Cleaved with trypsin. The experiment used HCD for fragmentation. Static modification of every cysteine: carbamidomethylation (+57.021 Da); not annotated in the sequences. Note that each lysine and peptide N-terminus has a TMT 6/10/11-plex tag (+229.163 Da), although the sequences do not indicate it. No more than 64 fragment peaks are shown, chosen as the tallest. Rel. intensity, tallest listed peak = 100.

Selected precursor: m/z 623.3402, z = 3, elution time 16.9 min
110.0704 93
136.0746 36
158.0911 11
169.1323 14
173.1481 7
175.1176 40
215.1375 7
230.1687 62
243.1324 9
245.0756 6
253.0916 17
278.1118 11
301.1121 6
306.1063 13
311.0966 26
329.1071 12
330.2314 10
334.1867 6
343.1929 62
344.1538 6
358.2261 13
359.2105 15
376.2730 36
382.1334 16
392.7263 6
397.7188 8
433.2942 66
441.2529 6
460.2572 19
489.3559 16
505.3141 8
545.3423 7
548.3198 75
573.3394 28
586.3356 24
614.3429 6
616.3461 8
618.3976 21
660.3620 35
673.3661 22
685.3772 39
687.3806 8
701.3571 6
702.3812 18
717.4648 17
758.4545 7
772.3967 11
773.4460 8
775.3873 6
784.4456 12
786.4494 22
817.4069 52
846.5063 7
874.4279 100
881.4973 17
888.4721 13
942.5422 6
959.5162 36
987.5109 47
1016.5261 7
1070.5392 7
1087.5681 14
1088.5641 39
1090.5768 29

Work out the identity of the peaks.
* 376.2730 = y1 +K
* 433.2942 = y2 +G
* 548.3198 = y3 +D
* 685.3772 = y4 +H
* 343.1929 = y4^2
* 784.4456 = y5 +V
* 392.7263 = y5^2
* 881.4973 = y6 +P
* 441.2529 = y6^2
* 359.2105 = b1 +E
* 460.2572 = b2 +T
* 573.3394 = b3 +L
* 702.3812 = b4 +E
* 817.4069 = b5 +D
* 874.4279 = b6 +G
* 987.5109 = b7 +L
* 334.1867 = y4-18^2
* 545.3423 = a3
* 959.5162 = a7
* 215.1375 = int TL
* 243.1324 = int LE
* 245.0756 = int ED
* 253.0916 = int HD
* 110.0704 = imm H
* 230.1687 = intact tag

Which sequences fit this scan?
ETLEDGLPVHDGK (confidence 99%)